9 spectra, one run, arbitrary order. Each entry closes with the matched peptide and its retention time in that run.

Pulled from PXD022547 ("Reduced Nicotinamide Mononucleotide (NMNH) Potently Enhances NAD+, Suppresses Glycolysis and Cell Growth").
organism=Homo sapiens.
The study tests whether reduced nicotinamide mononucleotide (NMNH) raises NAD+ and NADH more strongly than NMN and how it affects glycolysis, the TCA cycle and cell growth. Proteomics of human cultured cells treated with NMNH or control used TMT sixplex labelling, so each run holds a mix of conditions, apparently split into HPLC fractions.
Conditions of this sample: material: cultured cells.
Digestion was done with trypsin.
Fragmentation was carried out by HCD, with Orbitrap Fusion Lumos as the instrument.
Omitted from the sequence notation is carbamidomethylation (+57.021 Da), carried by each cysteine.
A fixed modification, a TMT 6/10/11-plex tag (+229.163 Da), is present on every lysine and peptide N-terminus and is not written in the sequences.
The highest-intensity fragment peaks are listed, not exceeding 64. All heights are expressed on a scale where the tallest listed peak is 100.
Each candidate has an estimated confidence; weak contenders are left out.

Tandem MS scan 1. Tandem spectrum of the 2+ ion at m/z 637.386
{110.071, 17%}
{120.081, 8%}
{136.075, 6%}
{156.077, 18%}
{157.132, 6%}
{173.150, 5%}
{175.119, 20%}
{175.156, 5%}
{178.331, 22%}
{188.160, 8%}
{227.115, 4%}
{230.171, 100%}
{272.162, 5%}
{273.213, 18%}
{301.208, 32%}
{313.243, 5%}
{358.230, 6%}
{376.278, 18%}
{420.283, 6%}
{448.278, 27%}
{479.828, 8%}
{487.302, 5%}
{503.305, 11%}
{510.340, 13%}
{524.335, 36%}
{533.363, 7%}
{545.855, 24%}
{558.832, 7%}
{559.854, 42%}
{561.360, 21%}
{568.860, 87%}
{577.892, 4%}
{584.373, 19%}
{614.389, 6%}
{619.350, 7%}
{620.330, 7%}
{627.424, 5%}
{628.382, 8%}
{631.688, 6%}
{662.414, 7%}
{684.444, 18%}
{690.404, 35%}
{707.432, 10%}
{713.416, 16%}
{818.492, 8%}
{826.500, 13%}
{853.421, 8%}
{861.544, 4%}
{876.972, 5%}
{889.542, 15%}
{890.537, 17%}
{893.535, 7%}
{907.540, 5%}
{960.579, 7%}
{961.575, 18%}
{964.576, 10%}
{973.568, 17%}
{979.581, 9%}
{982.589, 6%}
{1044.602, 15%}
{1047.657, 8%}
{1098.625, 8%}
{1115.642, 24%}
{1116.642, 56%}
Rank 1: AFLEKAH
Estimated probability: 0.99
Identified fragments:
y1 156.077
y2 227.115
y3 584.373
y4 713.416
y5 826.500
y6 973.568
b1 301.208
b2 448.278
b3 561.360
b4 690.404
b5 1047.657
b5^2 524.335
b6^2 559.854
a1 273.213
a2 420.283
a3 533.363
prec-18^2 628.382
immonium H 110.071
immonium F 120.081
whole tag 230.171
RT (min): 36.4

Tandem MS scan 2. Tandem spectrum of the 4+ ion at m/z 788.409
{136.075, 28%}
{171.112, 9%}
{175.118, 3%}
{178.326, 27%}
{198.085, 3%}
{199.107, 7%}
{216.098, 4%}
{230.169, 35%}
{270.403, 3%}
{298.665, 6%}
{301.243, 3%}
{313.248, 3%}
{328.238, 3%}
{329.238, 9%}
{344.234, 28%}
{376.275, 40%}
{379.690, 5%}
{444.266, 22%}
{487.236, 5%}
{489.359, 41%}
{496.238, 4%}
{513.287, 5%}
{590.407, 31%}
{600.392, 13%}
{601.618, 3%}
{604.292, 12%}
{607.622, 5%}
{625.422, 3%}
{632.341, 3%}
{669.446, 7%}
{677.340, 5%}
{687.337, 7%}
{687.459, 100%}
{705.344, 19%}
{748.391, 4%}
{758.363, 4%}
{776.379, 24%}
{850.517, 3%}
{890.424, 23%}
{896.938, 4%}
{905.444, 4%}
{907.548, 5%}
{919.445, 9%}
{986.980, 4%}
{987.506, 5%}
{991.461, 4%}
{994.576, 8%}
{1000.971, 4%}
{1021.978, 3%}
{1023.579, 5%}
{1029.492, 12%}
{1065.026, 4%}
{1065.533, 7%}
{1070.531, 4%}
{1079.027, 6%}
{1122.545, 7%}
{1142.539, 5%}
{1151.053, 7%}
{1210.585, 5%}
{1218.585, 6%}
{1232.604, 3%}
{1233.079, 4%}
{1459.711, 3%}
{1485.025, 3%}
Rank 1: VDCTANTNTCNKYGVSGYPTLK
Estimated probability: 0.99
Identified fragments:
y1 376.275
y2 489.359
y3 590.407
y4 687.459
y4^2 344.234
y5 850.517
y6 907.548
y7 994.576
b1 329.238
b2 444.266
b3 604.292
b4 705.344
b5 776.379
b6 890.424
b12^2 919.445
b14^2 1029.492
b15^2 1079.027
b16^2 1122.545
b17^2 1151.053
y4-18 669.446
b4-18 687.337
b5-18 758.363
b17-17^2 1142.539
a1 301.243
int PT-28 171.112
int NT-18 198.085
int PT 199.107
int NT 216.098
int CNK 632.341
immonium Y 136.075
whole tag 230.169
RT (min): 55.5

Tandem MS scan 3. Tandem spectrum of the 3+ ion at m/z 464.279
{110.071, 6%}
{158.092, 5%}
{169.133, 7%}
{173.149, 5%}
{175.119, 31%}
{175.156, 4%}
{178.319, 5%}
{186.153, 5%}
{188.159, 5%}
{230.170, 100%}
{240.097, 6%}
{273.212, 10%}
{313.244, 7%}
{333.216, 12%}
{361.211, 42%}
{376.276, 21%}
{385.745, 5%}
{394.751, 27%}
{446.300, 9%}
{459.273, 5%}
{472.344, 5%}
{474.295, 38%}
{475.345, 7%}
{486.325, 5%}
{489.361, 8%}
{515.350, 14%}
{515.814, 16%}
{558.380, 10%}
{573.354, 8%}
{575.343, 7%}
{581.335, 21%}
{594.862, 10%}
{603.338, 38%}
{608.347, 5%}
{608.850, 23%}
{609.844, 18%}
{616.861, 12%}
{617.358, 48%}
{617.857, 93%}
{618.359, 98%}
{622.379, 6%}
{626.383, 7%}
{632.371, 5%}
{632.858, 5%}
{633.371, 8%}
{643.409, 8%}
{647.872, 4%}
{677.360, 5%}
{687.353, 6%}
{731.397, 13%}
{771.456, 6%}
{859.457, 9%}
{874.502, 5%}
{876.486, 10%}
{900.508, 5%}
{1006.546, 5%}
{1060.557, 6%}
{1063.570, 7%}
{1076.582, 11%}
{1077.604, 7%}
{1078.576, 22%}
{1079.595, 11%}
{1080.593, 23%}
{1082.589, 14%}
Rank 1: MIEQQKR
Estimated probability: 0.99
Identified fragments:
y1 175.119
y4^2 394.751
y5^2 459.273
y6^2 515.814
b1 361.211
b2 474.295
b3 603.338
b4 731.397
b5 859.457
y1-17 158.092
y2-17 515.350
y3-17 643.409
y5-17 900.508
a1 333.216
a2 446.300
a3 575.343
whole tag 230.170
RT (min): 25.7

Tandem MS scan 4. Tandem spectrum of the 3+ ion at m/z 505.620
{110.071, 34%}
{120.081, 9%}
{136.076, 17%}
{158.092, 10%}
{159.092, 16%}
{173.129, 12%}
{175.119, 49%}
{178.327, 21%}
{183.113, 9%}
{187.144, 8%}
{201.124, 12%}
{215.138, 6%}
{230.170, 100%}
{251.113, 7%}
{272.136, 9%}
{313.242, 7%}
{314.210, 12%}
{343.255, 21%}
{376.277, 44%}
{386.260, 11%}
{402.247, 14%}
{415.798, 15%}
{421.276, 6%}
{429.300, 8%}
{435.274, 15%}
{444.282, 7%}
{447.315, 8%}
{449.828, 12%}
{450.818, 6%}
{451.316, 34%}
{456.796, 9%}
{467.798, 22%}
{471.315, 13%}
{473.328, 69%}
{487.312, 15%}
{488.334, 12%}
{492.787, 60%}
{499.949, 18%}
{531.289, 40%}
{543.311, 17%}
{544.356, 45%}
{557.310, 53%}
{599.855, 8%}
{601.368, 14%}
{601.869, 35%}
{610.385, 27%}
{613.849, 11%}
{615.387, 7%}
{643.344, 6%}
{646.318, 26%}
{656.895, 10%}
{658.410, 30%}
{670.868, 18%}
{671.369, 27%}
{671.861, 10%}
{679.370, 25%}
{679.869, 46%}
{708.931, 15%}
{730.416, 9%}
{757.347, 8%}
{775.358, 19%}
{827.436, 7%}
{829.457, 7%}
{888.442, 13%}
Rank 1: LQRLEDELNR
Estimated probability: 0.99
Identified fragments:
y1 175.119
y3 402.247
y4 531.289
y5 646.318
y6 775.358
y7 888.442
b1 343.255
b2 471.315
b3^2 314.210
b5^2 435.274
b6^2 492.787
b7^2 557.310
b8^2 613.849
b9^2 670.868
y1-17 158.092
y2-17 272.136
y6-18 757.347
b3-17 610.385
prec-17^3 499.949
whole tag 230.170
b9^2 isotope 671.369
RT (min): 46.3

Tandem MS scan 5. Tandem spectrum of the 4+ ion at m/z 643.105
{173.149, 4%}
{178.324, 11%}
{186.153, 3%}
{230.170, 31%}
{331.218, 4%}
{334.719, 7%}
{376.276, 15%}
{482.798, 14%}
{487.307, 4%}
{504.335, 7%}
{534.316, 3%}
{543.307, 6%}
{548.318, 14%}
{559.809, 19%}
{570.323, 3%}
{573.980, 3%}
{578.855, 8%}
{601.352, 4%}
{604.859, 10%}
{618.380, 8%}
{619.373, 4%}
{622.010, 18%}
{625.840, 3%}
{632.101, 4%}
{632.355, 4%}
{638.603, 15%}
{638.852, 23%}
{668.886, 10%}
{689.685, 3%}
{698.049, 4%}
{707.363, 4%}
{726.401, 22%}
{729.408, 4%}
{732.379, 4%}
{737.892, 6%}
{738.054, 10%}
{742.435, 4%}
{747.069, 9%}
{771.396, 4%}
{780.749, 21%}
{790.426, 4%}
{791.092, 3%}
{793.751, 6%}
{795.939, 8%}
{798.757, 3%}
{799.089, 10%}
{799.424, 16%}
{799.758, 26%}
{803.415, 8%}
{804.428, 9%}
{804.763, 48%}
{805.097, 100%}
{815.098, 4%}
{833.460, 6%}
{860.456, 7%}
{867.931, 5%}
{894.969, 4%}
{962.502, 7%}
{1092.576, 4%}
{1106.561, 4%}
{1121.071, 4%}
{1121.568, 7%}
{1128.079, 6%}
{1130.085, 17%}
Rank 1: TFKEMLQDRESQNQK
Estimated probability: 0.99
Identified fragments:
y1 376.276
y2 504.335
y3 618.380
y5 833.460
y6 962.502
y7^2 559.809
y10^2 737.892
y11^2 803.415
y12^2 867.931
y13^3 698.049
y14^3 747.069
b1 331.218
b4^2 482.798
b5^2 548.318
b6^2 604.859
b7^2 668.886
b8^2 726.401
y2-17 487.307
y3-17 601.352
y4-17 729.408
b9-17^2 795.939
b10-17^2 860.456
prec-18^4 638.603
prec-17^4 638.852
whole tag 230.170
RT (min): 44.8

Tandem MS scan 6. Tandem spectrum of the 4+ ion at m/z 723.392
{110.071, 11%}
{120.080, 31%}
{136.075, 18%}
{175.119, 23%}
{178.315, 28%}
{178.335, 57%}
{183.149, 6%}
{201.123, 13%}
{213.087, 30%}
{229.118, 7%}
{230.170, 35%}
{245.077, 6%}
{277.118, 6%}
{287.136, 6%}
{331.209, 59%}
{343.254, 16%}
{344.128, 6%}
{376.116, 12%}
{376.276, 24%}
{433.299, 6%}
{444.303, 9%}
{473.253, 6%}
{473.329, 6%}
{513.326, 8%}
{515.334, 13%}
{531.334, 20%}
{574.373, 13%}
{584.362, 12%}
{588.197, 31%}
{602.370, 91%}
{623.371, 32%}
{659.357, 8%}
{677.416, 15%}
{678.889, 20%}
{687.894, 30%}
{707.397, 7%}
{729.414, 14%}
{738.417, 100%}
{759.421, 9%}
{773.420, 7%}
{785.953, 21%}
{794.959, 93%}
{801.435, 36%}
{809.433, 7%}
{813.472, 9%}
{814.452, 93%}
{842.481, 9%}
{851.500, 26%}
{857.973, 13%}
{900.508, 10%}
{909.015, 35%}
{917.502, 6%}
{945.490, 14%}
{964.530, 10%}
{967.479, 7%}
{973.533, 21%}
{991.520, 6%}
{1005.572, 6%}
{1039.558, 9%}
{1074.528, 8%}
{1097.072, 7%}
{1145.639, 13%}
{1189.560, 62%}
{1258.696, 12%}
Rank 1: ITSAPDMEDILTESEIKLDGVR
Estimated probability: 0.99
Identified fragments:
y1 175.119
y3 331.209
y7^2 515.334
y9^2 623.371
y10^2 687.894
y11^2 738.417
y12^2 794.959
y13^2 851.500
y14^2 909.015
y15^2 973.533
b1 343.254
b2 444.303
b3 531.334
b4 602.370
b6 814.452
b7 945.490
b8 1074.528
b9 1189.560
y10-18^2 678.889
y11-18^2 729.414
y12-18^2 785.953
y14-17^2 900.508
y15-18^2 964.530
b3-18 513.326
b4-18 584.362
a4 574.373
a7 917.502
int DI-28 201.123
int PD 213.087
int DI 229.118
int ED 245.077
int PDM 344.128
int DME 376.116
int PDMED 588.197
whole tag 230.170
RT (min): 95.3

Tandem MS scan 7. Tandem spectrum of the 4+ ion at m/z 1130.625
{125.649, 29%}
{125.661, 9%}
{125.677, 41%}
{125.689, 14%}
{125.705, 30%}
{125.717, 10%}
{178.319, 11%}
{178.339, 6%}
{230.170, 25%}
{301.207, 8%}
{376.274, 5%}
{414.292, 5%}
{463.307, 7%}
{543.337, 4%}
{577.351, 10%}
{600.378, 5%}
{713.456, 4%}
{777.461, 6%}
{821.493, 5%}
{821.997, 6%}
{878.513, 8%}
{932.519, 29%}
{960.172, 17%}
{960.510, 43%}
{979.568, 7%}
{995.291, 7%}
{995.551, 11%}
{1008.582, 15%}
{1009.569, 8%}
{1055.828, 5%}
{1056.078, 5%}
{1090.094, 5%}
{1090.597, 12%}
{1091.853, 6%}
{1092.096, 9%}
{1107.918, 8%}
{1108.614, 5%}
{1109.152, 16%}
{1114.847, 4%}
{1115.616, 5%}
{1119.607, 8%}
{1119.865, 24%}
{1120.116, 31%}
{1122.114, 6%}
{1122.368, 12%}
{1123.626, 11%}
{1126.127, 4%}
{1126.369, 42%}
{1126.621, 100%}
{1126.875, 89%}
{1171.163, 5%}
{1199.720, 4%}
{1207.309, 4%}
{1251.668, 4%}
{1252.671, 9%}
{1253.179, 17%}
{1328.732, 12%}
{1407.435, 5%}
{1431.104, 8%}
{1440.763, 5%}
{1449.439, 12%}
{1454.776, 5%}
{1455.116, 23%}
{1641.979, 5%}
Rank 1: ALEKGIEILTDMSRPVELSDRETLLNSATTSLNSK
Estimated probability: 0.99
Identified fragments:
y1 376.274
y2 463.307
y3 577.351
y5 777.461
y6 878.513
y7 979.568
y10 1251.668
y15^2 932.519
y18^2 1090.094
y21^2 1252.671
y24^3 960.172
y31^3 1207.309
b1 301.207
b2 414.292
b3 543.337
b7^2 600.378
b9^2 713.456
b11 1641.979
b11^2 821.493
b14^2 1008.582
b17^2 1171.163
b20^2 1328.732
y9-18 1119.607
prec-18^4 1126.127
prec-17^4 1126.369
whole tag 230.170
b11^2 isotope 821.997
y24^3 isotope 960.510
y18^2 isotope 1090.597
prec-17^4 isotope 1126.621
prec-17^4 2nd isotope 1126.875
y21^2 isotope 1253.179
RT (min): 95.9

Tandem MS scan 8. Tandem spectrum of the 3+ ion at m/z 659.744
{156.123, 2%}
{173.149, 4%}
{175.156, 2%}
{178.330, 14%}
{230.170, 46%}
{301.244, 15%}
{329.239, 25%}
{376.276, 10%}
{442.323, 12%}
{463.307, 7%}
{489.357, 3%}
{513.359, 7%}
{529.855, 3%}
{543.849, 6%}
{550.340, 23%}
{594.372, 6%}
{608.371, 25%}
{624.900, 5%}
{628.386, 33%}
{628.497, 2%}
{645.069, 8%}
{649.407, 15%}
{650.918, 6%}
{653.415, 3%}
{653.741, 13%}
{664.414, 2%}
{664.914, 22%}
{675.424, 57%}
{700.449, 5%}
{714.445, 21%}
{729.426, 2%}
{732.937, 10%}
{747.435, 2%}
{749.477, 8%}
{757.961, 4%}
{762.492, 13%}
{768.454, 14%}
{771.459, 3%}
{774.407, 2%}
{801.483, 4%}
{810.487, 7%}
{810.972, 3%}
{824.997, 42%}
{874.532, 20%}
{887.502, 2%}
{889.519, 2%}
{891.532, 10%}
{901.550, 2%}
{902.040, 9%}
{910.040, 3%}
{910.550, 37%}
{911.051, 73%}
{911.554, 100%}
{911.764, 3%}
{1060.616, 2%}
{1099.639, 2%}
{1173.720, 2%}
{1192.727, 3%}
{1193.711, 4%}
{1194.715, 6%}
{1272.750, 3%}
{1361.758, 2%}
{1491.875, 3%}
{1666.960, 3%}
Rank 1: VLADTKELVSSK
Estimated probability: 0.99
Identified fragments:
y1 376.276
y2 463.307
y3 550.340
y4 649.407
y5 762.492
y6 891.532
y7^2 624.900
y8^2 675.424
y9^2 732.937
y10^2 768.454
y11^2 824.997
b1 329.239
b2 442.323
b3 513.359
b4 628.386
b6^2 543.849
b7^2 608.371
b8^2 664.914
b9^2 714.445
b10^2 757.961
b11^2 801.483
a1 301.244
prec-18^3 653.741
whole tag 230.170
RT (min): 61.7

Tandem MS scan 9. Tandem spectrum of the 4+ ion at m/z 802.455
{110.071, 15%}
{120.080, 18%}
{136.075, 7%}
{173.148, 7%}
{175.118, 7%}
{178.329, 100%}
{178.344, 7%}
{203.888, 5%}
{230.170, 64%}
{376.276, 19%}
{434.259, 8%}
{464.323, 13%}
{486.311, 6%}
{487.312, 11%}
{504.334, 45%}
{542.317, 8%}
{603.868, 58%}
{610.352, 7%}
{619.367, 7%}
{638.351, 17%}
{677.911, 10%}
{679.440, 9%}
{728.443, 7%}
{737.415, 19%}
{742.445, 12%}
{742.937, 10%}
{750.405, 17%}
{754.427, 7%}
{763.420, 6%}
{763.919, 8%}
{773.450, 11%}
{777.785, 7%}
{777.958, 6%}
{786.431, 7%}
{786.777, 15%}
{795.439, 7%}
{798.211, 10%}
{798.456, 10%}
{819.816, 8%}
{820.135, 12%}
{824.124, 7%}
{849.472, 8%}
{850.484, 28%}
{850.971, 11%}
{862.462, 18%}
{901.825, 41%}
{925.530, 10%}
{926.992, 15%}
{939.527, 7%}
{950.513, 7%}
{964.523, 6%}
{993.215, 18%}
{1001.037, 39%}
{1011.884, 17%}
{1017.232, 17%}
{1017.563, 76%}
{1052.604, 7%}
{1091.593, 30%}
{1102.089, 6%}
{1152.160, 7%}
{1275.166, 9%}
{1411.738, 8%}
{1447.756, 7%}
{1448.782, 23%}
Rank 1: GFGFVLFKESESVDKVMDQK
Estimated probability: 0.99
Identified fragments:
y1 376.276
y2 504.334
y3 619.367
y4 750.405
y5 849.472
y6^2 603.868
y9^2 754.427
y11^2 862.462
y12^2 926.992
y14^3 786.431
y15^3 824.124
b2 434.259
b4 638.351
b5 737.415
b8^2 677.911
b9^2 742.445
b11^2 850.484
b14^2 1001.037
b15^3 786.777
b16^3 819.816
b18^3 901.825
y2-17 487.312
a4 610.352
prec-17^4 798.211
immonium F 120.080
whole tag 230.170
prec-17^4 isotope 798.456
RT (min): 83.8